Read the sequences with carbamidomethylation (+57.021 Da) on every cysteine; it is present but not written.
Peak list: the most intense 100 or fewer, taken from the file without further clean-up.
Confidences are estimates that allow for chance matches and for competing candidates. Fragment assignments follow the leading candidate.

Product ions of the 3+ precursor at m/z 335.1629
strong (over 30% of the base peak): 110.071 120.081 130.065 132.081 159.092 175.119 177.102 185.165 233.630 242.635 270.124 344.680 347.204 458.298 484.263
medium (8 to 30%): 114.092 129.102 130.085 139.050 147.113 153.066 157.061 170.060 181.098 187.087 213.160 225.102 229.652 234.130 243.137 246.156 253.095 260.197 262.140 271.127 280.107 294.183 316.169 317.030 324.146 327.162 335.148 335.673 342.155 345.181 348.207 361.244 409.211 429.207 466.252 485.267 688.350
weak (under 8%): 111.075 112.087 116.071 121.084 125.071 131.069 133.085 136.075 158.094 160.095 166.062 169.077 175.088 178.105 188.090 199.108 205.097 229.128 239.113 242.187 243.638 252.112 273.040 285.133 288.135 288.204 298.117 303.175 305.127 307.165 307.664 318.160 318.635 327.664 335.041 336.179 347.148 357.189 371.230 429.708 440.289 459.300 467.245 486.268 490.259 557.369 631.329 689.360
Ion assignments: imm(H) at 110.071 | imm(H) isotope at 111.075 | imm(R-NH3) at 112.087 | imm(F) at 120.081 | imm(F) isotope at 121.084 | y1-NH3+ at 158.094 | imm(W) at 159.092 | imm(W) isotope at 160.095 | y1+ at 175.119 | int. GF-CO at 177.102 | int. GF-CO isotope at 178.105 | int. GF at 205.097 | y2-NH3+ at 229.128 | y4-H2O++ at 233.630 | y4-H2O++ isotope at 234.130 | int. HT at 239.113 | y4++ at 242.635 | y4++ isotope at 243.137 | y4++ 2nd isotope at 243.638 | y2+ at 246.156 | int. FH at 285.133 | a2+ at 288.135 | b2-H2O+ at 298.117 | y5-H2O++ at 307.165 | y5-H2O++ isotope at 307.664 | y5++ at 316.169 | int. GFH at 342.155 | y6++ at 344.680 | y6++ isotope at 345.181 | y3+ at 347.204 | y3+ isotope at 348.207 | y7-NH3++ at 429.207 | y7-NH3++ isotope at 429.708 | y4-H2O+ at 466.252 | y4+ at 484.263 | y4+ isotope at 485.267 | y4+ 2nd isotope at 486.268 | y5+ at 631.329 | y6+ at 688.350 | y6+ isotope at 689.360
Suggested sequence: EWGFHTAR (prob. 99%)
Modified residues: none
Formula: C46H62N14O12
Precursor mass error: -0.3 ppm
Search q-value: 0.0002
Protein: Actin-interacting protein 1 (A0A8R2AI39)
Location: 525-532
Protein's organism: Bombyx mori
Observed mass: 1002.467 Da
Stretches of unproven order: E1-W2

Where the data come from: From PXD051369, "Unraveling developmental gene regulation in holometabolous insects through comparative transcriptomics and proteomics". Sample organism: Bombyx mori. The sample: material: whole animal; time: egg, freshly laid (white); stage: egg. enzyme=trypsin. These are HCD spectra acquired on Orbitrap Exploris 480.